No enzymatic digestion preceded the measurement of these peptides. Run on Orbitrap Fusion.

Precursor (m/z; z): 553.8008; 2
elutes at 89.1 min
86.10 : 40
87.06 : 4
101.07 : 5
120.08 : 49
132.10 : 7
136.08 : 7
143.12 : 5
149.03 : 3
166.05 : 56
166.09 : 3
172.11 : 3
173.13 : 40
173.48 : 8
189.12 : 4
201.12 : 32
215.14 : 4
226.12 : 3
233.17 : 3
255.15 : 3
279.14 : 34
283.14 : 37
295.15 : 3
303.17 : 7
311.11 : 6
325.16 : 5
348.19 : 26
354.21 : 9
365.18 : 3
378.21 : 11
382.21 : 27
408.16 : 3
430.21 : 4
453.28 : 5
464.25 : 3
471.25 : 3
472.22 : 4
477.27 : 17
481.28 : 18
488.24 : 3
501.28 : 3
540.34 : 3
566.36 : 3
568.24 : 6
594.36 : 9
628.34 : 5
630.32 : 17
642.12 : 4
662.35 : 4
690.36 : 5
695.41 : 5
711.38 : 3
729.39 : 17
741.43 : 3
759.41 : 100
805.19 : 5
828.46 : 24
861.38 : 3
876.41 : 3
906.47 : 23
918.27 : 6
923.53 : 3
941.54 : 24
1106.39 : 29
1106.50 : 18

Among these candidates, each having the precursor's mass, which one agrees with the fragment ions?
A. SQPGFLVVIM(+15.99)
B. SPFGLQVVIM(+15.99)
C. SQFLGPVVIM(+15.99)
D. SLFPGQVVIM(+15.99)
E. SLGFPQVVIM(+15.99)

D; SLFPGQVVIM(+15.99).

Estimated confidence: 99%
Peaks accounted for: 759.41 (y7); 166.05 (y1); 120.08 (immonium F); 173.13 (a2); 86.10 (immonium L/I); 283.14 (int. PGQ); 279.14 (y2); 201.12 (b2); 382.21 (int. PGQV); 348.19 (b3); 828.46 (b8); 941.54 (b9); 906.47 (y8); 481.28 (int. PGQVV); 729.39 (b7); 477.27 (y4); 630.32 (b6); 378.21 (y3); 594.36 (int. PGQVVI); 101.07 (immonium Q); 695.41 (y7-CH4SO); 215.14 (y2-CH4SO); 662.35 (y6); 430.21 (int. FPGQ); 923.53 (b9-H2O); 711.38 (b7-H2O)